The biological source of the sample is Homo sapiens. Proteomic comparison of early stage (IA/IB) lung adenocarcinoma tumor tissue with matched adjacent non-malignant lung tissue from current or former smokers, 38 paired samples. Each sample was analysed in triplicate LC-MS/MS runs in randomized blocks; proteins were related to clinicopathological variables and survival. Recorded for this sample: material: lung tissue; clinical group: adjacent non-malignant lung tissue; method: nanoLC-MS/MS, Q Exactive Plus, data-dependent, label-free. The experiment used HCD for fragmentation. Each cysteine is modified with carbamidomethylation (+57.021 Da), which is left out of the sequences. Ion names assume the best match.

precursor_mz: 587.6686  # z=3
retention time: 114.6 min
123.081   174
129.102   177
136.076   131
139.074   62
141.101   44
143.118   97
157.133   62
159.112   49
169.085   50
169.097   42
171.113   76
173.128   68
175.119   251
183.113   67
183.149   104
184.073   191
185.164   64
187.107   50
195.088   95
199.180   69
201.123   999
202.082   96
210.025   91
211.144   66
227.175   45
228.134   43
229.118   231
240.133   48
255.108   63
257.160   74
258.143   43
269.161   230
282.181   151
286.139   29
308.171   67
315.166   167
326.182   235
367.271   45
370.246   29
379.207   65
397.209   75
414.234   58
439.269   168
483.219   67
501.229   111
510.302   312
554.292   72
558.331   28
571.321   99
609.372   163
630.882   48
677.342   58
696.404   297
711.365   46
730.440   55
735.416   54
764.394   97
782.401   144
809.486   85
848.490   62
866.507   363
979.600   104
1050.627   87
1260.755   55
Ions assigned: 201.123 [a2], 866.507 [y9], 510.302 [y5], 696.404 [y7], 326.182 [y3], 229.118 [b2], 269.161 [y2], 184.073 [int. GGS-H2O], 439.269 [y4], 315.166 [int. LGGS], 609.372 [y6], 282.181 [int. APL], 782.401 [b9], 501.229 [b6], 183.149 [int. PL-CO], 979.600 [y10], 764.394 [b9-H2O], 143.118 [int. LG-CO], 202.082 [int. GGS], 195.088 [int. GH], 1050.627 [y11], 809.486 [y8], 171.113 [int. LG], 308.171 [y3-H2O], 483.219 [b6-H2O], 211.144 [int. PL], 379.207 [int. ALGH], 848.490 [y9-H2O], 1260.755 [y13], 187.107 [int. SV], 159.112 [int. SV-CO], 630.882 [y13 2+], 711.365 [b8], 141.101 [int. AP-CO], 228.134 [int. LGG], 258.143 [a3], 169.097 [int. AP], 286.139 [b3]
Plausible peptides:
1. DLGGSAPLAIGLSVALGHL | confident, 99%
Chemical formula: C79H133N21O24 | Precursor mass error: +0.4 ppm | Share of listed intensity explained: 72% | Protein match: Aquaporin-1 (AQP1, P29972) | Protein positions: 163-181 | Order taken from the database: D1-L2, G4-A6, P7-L8, H18-L19